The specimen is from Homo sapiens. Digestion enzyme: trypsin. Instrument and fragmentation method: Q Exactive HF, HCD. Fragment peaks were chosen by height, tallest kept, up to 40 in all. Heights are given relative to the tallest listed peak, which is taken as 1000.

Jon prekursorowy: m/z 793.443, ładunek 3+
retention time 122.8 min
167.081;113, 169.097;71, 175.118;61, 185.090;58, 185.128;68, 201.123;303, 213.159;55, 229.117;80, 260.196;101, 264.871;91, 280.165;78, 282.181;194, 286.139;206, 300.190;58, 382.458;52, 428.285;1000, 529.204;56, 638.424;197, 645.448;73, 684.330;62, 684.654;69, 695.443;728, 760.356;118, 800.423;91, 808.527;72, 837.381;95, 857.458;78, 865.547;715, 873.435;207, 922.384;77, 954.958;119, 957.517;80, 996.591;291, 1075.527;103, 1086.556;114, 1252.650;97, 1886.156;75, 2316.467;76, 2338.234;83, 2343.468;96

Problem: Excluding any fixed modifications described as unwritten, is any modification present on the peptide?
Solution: No, nothing to report.

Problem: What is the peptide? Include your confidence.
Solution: IVSWSQVGVEPSIMGIGPIPAIK - very strong, 99%

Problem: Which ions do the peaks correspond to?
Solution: internal-PS-H2O at 167.081, internal-PA at 169.097, internal-PS at 185.090, internal-AI at 185.128, internal-SI at 201.123, b2 at 213.159, internal-VE at 229.117, y2 at 260.196, b3-H2O at 282.181, internal-GVE at 286.139, b3 at 300.190, y4 at 428.285, y6 at 638.424, b6-NH3 at 684.330, y7 at 695.443, b7 at 800.423, y8 at 808.527, y9 at 865.547, y10 at 996.591